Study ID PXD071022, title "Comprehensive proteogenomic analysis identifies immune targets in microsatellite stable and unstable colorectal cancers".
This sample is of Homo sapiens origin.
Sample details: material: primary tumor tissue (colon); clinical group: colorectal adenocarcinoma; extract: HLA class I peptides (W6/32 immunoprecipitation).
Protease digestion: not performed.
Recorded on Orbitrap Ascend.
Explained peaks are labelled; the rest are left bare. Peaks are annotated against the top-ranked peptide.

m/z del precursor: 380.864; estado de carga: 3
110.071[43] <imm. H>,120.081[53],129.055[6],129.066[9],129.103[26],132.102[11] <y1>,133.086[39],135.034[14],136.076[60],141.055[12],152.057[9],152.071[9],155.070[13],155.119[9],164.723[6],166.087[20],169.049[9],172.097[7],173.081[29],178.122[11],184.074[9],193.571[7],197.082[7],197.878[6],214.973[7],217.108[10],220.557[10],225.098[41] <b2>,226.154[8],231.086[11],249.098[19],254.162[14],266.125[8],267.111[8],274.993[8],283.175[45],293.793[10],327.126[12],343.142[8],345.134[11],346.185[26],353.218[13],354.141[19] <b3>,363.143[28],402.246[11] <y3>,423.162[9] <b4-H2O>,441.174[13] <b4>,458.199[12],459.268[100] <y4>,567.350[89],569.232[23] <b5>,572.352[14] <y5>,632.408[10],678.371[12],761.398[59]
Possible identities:
1. SHESQLGNRI [confident]
Matched intensity: 26% | Bond coverage: 7 of 9 | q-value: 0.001 | From protein: Kinase suppressor of Ras 1 (KSR1, Q8IVT5) | Precursor neutral mass: 1139.570 Da | Order not fixed by the main ion series: S1-H2, N8-R9